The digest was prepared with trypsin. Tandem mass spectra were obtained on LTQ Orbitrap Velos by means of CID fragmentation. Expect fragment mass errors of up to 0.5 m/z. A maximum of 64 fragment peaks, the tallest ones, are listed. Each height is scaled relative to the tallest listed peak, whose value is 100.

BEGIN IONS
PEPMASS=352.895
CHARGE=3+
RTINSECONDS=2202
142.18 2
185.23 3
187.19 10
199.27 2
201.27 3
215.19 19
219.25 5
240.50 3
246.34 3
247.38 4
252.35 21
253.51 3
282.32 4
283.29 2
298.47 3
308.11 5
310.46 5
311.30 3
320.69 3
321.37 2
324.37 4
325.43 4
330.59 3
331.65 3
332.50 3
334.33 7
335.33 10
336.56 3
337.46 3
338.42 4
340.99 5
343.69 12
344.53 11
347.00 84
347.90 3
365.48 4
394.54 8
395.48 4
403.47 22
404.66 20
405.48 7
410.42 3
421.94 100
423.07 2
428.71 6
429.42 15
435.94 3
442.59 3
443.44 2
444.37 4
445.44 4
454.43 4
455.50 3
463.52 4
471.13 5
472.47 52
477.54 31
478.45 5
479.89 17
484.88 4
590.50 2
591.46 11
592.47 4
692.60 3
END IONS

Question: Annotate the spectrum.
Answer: 252.35 (y2), 421.94 (y7++), 472.47 (y8++), 215.19 (b2), 403.47 (b7++), 394.54 (b7-H2O++), 187.19 (a2), 347.00 (precursor-H2O+++)

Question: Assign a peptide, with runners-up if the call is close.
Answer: LTLDK[Label:13C(6)]LDVK[Label:13C(6)] - high, 98%

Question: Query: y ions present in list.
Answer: y2, y7 and y8.

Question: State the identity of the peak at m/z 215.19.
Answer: m/z 215.19, ion b2, the first 2 residues (LT), charge 1+.